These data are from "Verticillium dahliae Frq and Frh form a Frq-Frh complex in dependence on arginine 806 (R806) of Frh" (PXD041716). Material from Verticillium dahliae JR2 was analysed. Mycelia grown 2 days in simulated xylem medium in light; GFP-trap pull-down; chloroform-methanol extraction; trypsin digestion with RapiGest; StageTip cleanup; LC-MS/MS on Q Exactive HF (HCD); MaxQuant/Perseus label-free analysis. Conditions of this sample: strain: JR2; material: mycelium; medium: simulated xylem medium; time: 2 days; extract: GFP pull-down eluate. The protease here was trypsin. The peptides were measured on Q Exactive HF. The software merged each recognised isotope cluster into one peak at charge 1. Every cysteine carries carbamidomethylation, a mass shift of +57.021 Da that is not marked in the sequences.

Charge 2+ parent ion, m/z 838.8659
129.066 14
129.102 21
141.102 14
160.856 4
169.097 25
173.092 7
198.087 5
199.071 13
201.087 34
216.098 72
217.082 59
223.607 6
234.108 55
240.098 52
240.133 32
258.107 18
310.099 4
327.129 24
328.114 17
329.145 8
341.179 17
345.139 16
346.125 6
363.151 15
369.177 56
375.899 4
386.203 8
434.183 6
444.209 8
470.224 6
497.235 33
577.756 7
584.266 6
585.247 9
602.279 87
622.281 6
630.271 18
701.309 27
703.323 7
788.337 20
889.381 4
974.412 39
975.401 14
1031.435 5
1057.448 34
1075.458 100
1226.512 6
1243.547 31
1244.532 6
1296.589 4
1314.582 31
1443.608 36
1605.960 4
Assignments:
- y2 +QS, 234.108
- y3 +E, 363.151
- y4 +A, 434.183
- y6 +PA, 602.279
- y7 +T, 703.323
- y9 +GE, 889.381
- b4, 444.209
- b6 +GE, 630.271
- b7 +A, 701.309
- b8 +S, 788.337
- b10 +GE, 974.412
- b11 +T, 1075.458
- b13 +PA, 1243.547
- b13++, 622.281
- b14 +A, 1314.582
- b15 +E, 1443.608
- y2-H2O, 216.098
- y2-NH3, 217.082
- y3-H2O, 345.139
- y3-NH3, 346.125
- y6-H2O, 584.266
- y6-NH3, 585.247
- b11-H2O, 1057.448
- b12-H2O++, 577.756
- b13-NH3, 1226.512
- b14-H2O, 1296.589
- internal PA-CO, 141.102
- internal PA, 169.097
- internal AE-CO, 173.092
- internal AE, 201.087
- internal EQ-H2O, 240.098
- internal PAA, 240.133
- internal EQ, 258.107
- internal AEQ, 329.145
- internal TPAA, 341.179
- internal PAAE, 369.177
- internal PAAEQ, 497.235
Ranked matches:
  KAEDGEASGETPAAEQS (99%)
Molecular formula: C66H105N19O32 | Matched intensity: 87% | Observed mass: 1675.717 Da | Stretches of unproven order: K1-D4, G5-E6, G9-E10, P12-A13, Q16-S17